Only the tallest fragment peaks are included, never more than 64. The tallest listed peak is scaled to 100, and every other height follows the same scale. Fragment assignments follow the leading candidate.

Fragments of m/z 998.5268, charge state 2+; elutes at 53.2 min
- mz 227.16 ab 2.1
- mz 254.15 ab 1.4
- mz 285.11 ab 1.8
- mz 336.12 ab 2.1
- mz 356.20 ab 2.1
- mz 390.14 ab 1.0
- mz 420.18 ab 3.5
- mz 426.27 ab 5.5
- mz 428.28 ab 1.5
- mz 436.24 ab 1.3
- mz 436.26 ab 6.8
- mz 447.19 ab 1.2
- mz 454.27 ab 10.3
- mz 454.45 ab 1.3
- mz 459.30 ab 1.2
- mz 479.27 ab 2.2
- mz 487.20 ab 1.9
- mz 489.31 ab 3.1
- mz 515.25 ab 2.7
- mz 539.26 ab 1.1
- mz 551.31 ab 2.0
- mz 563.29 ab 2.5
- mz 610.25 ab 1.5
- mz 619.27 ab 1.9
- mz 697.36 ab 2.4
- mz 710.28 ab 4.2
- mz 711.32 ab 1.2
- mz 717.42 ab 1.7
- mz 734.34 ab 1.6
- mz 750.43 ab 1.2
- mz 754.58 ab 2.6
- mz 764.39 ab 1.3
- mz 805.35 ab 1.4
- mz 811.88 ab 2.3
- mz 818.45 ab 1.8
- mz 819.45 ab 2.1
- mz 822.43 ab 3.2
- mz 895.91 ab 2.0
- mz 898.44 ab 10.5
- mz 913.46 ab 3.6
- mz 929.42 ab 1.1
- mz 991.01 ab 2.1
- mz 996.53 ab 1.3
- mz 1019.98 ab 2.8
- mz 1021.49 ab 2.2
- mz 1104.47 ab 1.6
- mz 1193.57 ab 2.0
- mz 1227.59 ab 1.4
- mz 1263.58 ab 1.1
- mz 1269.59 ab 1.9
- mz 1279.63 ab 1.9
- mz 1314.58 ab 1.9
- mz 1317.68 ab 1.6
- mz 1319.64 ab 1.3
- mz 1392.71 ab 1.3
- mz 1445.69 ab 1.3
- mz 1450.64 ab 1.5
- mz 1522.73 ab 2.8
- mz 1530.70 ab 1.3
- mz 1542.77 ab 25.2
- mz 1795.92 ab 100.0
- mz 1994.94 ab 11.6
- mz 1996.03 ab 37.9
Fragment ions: y4 489.31, y6 +EV 717.42, y7 +T 818.45, y11 1317.68, y13 +PQ 1542.77, y16 +PGV 1795.92, b5 454.27, b6 +P 551.31, b12 1279.63, b5-H2O 436.26, a5 426.27, precursor 1996.03, int VPG 254.15
Candidate sequences:
  TVPGVPQPDTWTEVVDKK (highly likely, 90%)
Modified residues: none
Formula: C90H142N22O29
Precursor error: +3.9 ppm
Share of listed intensity explained: 64%
Cleavages seen: 7 of 17
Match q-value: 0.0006
Protein's organism: Chlamydomonas reinhardtii
Precursor neutral mass: 1995.039 Da
Order not fixed by the main ion series: T1-V2, P3-V5, P8-W11, E13-V14, V15-K18

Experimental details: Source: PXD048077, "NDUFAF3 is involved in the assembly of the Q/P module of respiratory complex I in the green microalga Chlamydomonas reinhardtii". Sample organism: Chlamydomonas reinhardtii. Experimental condition: material: purified mitochondria; extract: immunoprecipitation eluate. Proteolytic enzyme: trypsin. Measurements were performed with Q Exactive as the instrument.